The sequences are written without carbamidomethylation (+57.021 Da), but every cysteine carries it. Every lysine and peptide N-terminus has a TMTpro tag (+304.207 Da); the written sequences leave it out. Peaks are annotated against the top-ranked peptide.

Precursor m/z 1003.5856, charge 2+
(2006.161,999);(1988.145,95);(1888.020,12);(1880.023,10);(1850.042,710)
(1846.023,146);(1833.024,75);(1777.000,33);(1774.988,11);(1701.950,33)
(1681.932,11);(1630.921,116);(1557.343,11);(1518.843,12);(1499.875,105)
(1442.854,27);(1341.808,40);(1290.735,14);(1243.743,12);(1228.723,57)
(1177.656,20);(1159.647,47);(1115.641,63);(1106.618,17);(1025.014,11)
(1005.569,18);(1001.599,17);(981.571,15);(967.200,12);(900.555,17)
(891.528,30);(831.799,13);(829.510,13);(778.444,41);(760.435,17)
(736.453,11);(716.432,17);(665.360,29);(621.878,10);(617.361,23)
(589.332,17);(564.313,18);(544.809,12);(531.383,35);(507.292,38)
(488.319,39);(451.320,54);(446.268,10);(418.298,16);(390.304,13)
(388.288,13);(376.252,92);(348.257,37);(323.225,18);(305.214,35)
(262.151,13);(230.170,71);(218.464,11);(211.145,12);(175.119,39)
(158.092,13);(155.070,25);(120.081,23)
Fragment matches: 175.119 (y1), 262.151 (y2), 488.319 (y4), 617.361 (y5), 716.432 (y6), 829.510 (y7), 900.555 (y8), 1001.599 (y9), 1115.641 (y10), 1228.723 (y11), 1341.808 (y12), 1442.854 (y13), 1499.875 (y14), 1630.921 (y15), 376.252 (b1), 507.292 (b2), 564.313 (b3), 665.360 (b4), 778.444 (b5), 891.528 (b6), 1005.569 (b7), 1106.618 (b8), 1177.656 (b9), 1290.735 (b10), 1518.843 (b12), 158.092 (y1-NH3), 760.435 (b5-H2O), 1159.647 (b9-H2O), 348.257 (a1), 2006.161 (prec), 305.214 (intact tag)
Suggested sequence: AMGTLLNTALVEIISR
Probability correct: 99%
Close rivals: n/a
Modifications: only the fixed ones
Share of listed intensity explained: 57%
Bond coverage: 14 of 15
Source protein: Centromere/kinetochore protein zw10 homolog (ZW10, A0A9F2QU82)
Organism: Python bivittatus
Neutral mass: 2005.157 Da

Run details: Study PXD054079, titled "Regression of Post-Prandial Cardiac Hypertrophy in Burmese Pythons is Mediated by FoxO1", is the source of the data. Sample organism: Python bivittatus. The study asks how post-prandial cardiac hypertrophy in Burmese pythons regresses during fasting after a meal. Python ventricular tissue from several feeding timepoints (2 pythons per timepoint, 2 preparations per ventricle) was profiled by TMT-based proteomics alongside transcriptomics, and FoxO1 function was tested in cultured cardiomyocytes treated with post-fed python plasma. Sample conditions: material: heart ventricle tissue; mixed: pooled feeding timepoints (TMT multiplex). Digestion of the proteins employed trypsin. Acquisition instrument: Q Exactive HF-X. Processing: isotope clusters collapsed and converted to charge 1; other peaks left as measured.